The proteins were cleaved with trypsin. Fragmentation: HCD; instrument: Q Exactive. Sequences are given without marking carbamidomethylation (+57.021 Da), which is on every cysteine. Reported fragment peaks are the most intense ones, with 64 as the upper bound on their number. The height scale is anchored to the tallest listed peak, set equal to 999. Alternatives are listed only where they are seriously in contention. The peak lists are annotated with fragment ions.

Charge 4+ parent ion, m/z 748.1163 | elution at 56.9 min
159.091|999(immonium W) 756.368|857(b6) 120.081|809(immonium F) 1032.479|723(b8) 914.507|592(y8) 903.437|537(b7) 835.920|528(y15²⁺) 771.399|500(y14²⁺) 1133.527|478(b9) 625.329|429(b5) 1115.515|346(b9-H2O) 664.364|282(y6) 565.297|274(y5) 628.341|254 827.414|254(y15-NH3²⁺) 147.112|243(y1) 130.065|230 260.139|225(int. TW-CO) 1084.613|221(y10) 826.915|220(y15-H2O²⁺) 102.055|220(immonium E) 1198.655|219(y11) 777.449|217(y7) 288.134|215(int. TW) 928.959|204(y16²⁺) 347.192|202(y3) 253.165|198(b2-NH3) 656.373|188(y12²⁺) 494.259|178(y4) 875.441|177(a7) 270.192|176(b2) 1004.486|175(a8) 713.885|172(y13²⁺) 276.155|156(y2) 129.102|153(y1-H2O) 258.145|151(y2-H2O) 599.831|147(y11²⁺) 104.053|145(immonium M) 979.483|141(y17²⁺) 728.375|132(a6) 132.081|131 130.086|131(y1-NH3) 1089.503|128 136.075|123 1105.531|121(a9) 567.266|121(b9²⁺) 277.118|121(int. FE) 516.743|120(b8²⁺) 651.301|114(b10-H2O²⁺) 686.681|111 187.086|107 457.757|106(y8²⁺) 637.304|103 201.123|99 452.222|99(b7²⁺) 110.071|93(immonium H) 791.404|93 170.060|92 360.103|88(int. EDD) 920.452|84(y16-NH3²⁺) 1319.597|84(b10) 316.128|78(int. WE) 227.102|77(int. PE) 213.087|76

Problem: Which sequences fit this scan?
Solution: LRPEEMFETWEDDLNGIHIVAFAEK
Posterior probability: 99%

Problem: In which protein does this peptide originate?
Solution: Calsequestrin-2 (CASQ2, O14958), residues 252 to 276.

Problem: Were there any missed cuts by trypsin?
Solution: None present.

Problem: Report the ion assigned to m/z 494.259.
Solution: The m/z 494.259 peak is y4, meaning the last 4 residues (FAEK), charge 1+.